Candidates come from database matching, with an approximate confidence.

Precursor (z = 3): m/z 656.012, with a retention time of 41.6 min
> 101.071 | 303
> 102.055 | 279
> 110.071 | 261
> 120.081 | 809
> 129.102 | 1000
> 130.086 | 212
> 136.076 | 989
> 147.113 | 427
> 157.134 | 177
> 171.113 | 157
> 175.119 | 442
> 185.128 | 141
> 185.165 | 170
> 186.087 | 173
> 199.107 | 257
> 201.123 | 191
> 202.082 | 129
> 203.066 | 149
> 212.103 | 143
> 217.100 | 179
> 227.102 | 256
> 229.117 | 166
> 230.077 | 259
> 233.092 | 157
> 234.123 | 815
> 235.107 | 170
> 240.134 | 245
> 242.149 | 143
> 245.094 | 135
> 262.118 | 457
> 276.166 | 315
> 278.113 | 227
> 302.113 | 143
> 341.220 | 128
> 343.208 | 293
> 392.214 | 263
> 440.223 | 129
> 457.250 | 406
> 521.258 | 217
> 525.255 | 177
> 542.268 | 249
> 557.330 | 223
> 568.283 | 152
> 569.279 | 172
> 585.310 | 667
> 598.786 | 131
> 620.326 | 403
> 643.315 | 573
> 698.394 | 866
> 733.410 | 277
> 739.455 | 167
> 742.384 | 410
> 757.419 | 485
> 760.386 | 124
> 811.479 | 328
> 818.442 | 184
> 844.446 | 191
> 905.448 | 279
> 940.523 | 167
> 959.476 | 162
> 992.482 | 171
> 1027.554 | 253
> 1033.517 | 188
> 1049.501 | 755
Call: EKKEPEPTSEILQNPAR
Reliability: 99%
Formula: C84H140N24O30
Calculated mass: 1965.0167 Da
Matched intensity: 24%
Cleavages seen: 8 of 16
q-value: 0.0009
Protein match: 26S proteasome non-ATPase regulatory subunit 1 (Rpn2, Q9V3P6)
Organism: Drosophila melanogaster
Stretches of unproven order: E1-T8, P15-A16
Peak assignments: 175.119 = y1; 343.208 = y3; 457.250 = y4; 585.310 = y5; 698.394 = y6; 811.479 = y7; 940.523 = y8; 1027.554 = y9; 440.223 = y4-17; 568.283 = y5-17; 240.134 = b2-18; 569.279 = b10-18^2; 102.055 = a1; 101.071 = imm Q

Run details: The sample under study is from Drosophila melanogaster. Enzymatic digestion was performed using trypsin. Fragmentation by HCD; spectra measured on Q Exactive.